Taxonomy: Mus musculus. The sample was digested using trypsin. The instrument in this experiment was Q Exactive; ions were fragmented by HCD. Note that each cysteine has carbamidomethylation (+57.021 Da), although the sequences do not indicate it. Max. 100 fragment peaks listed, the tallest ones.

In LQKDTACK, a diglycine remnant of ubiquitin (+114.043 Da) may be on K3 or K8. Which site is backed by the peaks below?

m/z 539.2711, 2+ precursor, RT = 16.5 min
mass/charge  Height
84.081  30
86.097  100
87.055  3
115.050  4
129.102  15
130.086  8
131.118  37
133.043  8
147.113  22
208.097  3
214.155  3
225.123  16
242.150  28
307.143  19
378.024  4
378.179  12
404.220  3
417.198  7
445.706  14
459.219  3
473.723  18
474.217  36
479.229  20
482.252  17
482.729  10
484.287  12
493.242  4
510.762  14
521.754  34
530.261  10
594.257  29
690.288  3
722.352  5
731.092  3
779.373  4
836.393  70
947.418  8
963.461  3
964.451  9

The residue carrying it is K3: LQK[GG]DTACK. There is a fit between y1 at 147.113, y4 at 479.229 and y5 at 594.257 and K3, and none between y1 at 147.113, y4 at 479.229 and y5 at 594.257 and K8.

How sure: 0.99
Peaks accounted for:
ion	m/z
Imm-K-NH3	84.081
Imm-L/I	86.097
y1-H2O	129.102
y1-NH3	130.086
Imm-C(cam)	133.043
y1	147.113
a2	214.155
b2-NH3	225.123
b2	242.150
y2	307.143
y3	378.179
internal K[GG]DT	459.219
y7-H2O++	473.723
y7-NH3++	474.217
y4	479.229
y7++	482.729
b3	484.287
precursor-H2O++	530.261
y5	594.257
y6	836.393
y7-NH3	947.418
y7	964.451